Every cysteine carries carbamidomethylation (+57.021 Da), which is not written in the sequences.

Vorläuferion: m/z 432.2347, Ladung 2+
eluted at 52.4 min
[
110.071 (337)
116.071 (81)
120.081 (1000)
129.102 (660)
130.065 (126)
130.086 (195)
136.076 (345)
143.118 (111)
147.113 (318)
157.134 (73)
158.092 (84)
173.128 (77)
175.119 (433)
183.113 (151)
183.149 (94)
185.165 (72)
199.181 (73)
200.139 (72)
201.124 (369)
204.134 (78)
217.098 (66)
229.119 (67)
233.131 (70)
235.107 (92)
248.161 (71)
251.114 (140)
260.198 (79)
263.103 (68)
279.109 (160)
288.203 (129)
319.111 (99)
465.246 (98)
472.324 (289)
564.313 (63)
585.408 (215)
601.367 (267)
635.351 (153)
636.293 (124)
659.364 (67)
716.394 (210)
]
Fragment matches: 175.12 [y1] | 288.20 [y2] | 472.32 [y4] | 601.37 [y5] | 716.39 [y6] | 263.10 [b2] | 158.09 [y1-NH3] | 235.11 [a2] | 120.08 [immonium F]
Suggested sequence: FDEAIIR
P(correct): 98%
Mods: none; Calculated mass: 862.4549 Da; Explained intensity: 35%; Cleavages seen: 5 of 6; Observed mass: 862.455 Da; Residues the ladder does not order: A4-I5

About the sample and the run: Digested with trypsin. Run on Orbitrap Exploris 480, fragmented with HCD.